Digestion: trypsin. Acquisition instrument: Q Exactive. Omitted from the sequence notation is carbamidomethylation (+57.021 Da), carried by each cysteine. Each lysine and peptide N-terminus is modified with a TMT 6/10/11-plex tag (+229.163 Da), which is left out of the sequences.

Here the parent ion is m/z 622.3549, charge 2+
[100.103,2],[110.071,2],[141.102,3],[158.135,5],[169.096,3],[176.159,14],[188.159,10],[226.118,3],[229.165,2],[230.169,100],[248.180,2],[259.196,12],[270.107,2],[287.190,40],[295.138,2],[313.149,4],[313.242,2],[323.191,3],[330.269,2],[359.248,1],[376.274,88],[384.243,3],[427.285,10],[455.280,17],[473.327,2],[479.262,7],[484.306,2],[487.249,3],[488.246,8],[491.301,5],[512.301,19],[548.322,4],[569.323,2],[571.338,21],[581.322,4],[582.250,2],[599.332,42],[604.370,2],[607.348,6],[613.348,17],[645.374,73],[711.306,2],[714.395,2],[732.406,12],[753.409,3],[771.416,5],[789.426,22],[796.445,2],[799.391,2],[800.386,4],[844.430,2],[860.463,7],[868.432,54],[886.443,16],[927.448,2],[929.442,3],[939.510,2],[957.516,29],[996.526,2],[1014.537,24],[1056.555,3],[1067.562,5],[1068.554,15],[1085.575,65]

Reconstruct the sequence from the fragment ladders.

The precursor ion (m/z 622.3549, charge 2+) has a neutral mass of 1242.695 Da.

y ladder (C-terminus first), start = water + proton (19.018):
y1 376.274: +357.256 = K(+229.16)
y2 491.301: +115.027 = D
y3 548.322: +57.021 = G
y4 645.374: +97.052 = P
y5 732.406: +87.032 = S
y6 789.426: +57.020 = G
y7 860.463: +71.037 = A
y8 957.516: +97.053 = P
End of the y ladder to MH+: 286.19 = G with the terminal +229.16

In the b series, reading runs from the N-terminus and begins at a proton (1.007):
b1 287.190: +286.183 = G with the terminal +229.16
b2 384.243: +97.053 = P
b3 455.280: +71.037 = A
b4 512.301: +57.021 = G
b5 599.332: +87.031 = S
b7 753.409: +154.077 = a gap that may be G + P (this step gives no order)
b8 868.432: +115.023 = D
From the final b ion to the full peptide (MH+, water subtracted): 357.26 = K(+229.16)

Result: GPAGSPGDK, 1242.697 Da (calculated).

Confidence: secure
What each peak is:
230.17 → whole tag
376.27 → y1
645.37 → y4
868.43 → b8
599.33 → b5
287.19 → b1
957.52 → y8
789.43 → y6
571.34 → a5
512.30 → b4
455.28 → b3
613.35 → prec-H2O++
259.20 → a1
732.41 → y5
427.29 → a3
479.26 → y8++
860.46 → y7
491.30 → y2
771.42 → y6-H2O
313.15 → internal PAGS
581.32 → b5-H2O
548.32 → y3
384.24 → b2
753.41 → b7
323.19 → y4++
141.10 → internal PA-CO
169.10 → internal PA
226.12 → internal PAG
939.51 → y8-H2O
484.31 → a4
714.40 → y5-H2O
270.11 → internal PGD
359.25 → y1-NH3